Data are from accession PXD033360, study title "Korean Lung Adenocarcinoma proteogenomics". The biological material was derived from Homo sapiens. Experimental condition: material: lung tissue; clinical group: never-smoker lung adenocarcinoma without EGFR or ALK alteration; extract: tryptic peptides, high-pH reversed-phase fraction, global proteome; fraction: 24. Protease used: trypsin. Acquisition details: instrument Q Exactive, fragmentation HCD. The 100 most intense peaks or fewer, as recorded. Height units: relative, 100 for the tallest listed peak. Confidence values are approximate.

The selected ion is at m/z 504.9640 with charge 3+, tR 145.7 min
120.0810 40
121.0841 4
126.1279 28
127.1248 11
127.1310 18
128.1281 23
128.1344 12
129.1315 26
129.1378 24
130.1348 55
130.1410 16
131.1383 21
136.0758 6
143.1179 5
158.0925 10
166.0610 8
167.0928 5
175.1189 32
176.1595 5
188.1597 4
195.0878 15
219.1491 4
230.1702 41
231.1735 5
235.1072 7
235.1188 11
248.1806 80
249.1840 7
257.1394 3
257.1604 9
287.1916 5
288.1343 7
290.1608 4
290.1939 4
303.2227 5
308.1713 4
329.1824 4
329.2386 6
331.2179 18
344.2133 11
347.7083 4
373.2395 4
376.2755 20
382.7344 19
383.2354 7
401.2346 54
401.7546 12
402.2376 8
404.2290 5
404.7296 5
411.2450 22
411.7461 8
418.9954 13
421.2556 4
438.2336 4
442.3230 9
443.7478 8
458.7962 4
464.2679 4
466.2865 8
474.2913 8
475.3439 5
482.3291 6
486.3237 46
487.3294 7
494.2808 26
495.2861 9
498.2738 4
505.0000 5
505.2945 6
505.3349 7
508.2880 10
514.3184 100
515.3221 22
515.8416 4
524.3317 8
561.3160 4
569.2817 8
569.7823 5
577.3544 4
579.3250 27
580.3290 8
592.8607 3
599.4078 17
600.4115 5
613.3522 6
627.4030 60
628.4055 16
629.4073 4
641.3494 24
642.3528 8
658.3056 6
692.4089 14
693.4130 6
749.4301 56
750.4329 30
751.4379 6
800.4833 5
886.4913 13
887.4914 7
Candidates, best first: {"[+229.1629]-NGLIHGIASFVR": 0.99}
PTMs: a TMT 6/10/11-plex tag on the N-terminus
Monoisotopic mass: 1511.8775 Da
Mass error: -4.9 ppm
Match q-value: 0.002
Protein match: Neutrophil elastase (ELANE, P08246)
Protein's organism: Homo sapiens
Measured neutral mass: 1511.870 Da
Stretches of unproven order: F10-V11
Fragment matches:
ion	m/z
immonium F	120.0810
immonium F iso1	121.0841
reporter	126.1279
reporter	127.1248
reporter	127.1310
reporter	128.1281
reporter	128.1344
reporter	129.1315
reporter	129.1378
reporter	130.1348
reporter	130.1410
reporter	131.1383
y1-NH3	158.0925
HG-CO internal	167.0928
y1	175.1189
HG internal	195.0878
tag ion	230.1702
tag ion iso1	231.1735
SF internal	235.1072
y2-NH3	257.1604
IHG internal	308.1713
GIAS internal	329.1824
b1	344.2133
a2	373.2395
b5^2	382.7344
b5^2 iso1	383.2354
b2	401.2346
b2 iso1	402.2376
y3-NH3	404.2290
b6^2	411.2450
b6^2 iso1	411.7461
y3	421.2556
y8^2	443.7478
a3	486.3237
a3 iso1	487.3294
y4	508.2880
b3	514.3184
b3 iso1	515.3221
y5-H2O	561.3160
y5	579.3250
y5 iso1	580.3290
a4	599.4078
a4 iso1	600.4115
b4	627.4030
b4 iso1	628.4055
b4 iso2	629.4073
y6	692.4089
y6 iso1	693.4130
y7	749.4301
y7 iso1	750.4329
y7 iso2	751.4379
y8	886.4913
y8 iso1	887.4914